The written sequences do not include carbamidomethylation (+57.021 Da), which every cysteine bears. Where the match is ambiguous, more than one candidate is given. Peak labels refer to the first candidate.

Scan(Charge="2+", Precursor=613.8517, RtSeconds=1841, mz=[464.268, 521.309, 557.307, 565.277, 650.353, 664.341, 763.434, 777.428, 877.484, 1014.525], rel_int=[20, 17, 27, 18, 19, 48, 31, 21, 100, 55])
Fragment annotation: y5+ 521.309; y6+ +E 650.353; y7+ +I 763.434; y8+ +N 877.484; y9+ +H 1014.525; y10++ +V 557.307; b4+ 464.268; b7+ +IEA 777.428
Rank 1: IVHNIEAVFGK
Match confidence: 0.99
Mass error: +5.7 ppm | Intensity explained: 81% | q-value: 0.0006 | Stretches of unproven order: V8-K11

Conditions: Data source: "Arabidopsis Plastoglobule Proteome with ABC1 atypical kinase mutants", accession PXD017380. Organism(s): Arabidopsis thaliana. Thylakoids pelleted from leaf homogenate; plastoglobules released by sonication and floated on sucrose, lyophilized; SDS-PAGE, lanes cut into 7 or 9 slices, in-gel trypsin digestion; label-free nano-LC-MS/MS on Q Exactive. The protein sample was treated with trypsin for digestion. Acquisition instrument: Q Exactive.